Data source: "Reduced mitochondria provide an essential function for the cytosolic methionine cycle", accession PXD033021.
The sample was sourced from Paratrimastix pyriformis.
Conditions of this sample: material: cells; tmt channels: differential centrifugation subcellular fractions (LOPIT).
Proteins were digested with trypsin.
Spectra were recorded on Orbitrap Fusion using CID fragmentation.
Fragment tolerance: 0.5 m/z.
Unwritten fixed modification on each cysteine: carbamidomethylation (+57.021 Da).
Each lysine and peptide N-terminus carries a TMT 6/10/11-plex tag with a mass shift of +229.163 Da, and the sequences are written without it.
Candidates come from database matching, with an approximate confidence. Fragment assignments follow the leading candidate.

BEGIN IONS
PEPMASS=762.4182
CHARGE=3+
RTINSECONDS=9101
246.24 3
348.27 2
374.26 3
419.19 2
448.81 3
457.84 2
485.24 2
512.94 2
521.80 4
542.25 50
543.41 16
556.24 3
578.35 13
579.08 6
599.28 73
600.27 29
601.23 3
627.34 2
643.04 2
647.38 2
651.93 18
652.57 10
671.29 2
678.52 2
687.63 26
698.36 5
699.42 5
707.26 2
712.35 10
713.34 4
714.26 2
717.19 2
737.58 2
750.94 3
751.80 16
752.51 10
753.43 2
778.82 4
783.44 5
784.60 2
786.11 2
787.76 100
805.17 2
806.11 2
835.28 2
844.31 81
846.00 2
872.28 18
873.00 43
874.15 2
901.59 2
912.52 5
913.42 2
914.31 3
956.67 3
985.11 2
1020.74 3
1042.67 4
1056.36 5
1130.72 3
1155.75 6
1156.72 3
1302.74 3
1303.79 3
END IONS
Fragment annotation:
246.24	y2 +AR
374.26	y3 +Q
542.25	y5 +PA
599.28	y6 +G
712.35	y7 +L
783.44	y8 +A
912.52	y9 +E
750.94	y14++
485.24	b3 +AAL
556.24	b4 +A
627.34	b5 +A
698.36	b6 +A
1042.67	b9 +SEQ
1155.75	b10 +L
578.35	b10++
1302.74	b11 +F
651.93	b11++
687.63	b12++ +A
751.80	b13++ +E
787.76	b14++ +A
844.31	b15++ +L
872.28	b16++ +G
956.67	b18++ +PA
1020.74	b19++ +Q
543.41	y5 isotope
600.27	y6 isotope
713.34	y7 isotope
784.60	y8 isotope
913.42	y9 isotope
1156.72	b10 isotope
1303.79	b11 isotope
Candidate sequences: {"AALAAASEQLFAEALGPAQAR": "very strong"}
Modified residues: only the fixed ones; Chemical formula: C98[13C]4H166N27[15N]O31; Calculated monoisotopic mass: 2284.2378 Da; Bonds covered: 15 of 20; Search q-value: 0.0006; From protein: Myotubularin-related protein 2 (PAPYR_3456, A0ABQ8UMM0); Residues: 3024-3044; Species: Paratrimastix pyriformis; Precursor neutral mass: 2284.233 Da